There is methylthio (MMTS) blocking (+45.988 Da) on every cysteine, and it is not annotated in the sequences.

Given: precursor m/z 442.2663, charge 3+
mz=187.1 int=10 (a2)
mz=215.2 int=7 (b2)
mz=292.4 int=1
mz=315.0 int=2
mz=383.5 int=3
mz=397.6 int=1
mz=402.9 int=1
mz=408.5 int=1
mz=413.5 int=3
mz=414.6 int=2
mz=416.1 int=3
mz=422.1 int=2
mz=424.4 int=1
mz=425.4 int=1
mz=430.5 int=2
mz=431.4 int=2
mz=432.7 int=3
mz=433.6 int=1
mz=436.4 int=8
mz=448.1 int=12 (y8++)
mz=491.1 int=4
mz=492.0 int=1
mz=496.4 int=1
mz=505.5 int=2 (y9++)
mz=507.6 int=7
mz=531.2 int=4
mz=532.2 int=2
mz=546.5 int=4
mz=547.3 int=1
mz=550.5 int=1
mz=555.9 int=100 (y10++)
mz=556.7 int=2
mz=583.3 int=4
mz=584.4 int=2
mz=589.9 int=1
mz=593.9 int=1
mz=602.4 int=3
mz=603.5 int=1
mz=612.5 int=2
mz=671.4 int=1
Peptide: TLTDPNVKVPLK
Est. probability: 0.99
Molecular formula: C60H105N15O18; Mass error: +0.7 ppm; Matched intensity: 62%; Bonds covered: 3 of 11; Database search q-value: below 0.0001

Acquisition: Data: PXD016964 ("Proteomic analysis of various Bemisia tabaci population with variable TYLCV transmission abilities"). Sample from Bemisia tabaci. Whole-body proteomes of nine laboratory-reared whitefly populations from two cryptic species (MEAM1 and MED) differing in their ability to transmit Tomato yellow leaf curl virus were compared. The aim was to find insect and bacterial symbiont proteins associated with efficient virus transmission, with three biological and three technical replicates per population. Adults ground in liquid nitrogen, TCA-acetone precipitation, urea solubilisation, DTT reduction, MMTS blocking, trypsin digestion, SPE desalting; nanoLC C18 on LTQ Orbitrap Velos, top-10 DDA, triplicate injections with blanks. Sample conditions: material: whole adult insects; medium: cotton seedlings. Proteolysis was carried out with trypsin. Instrument = LTQ Orbitrap Velos. Expect fragment mass errors of up to 0.5 m/z.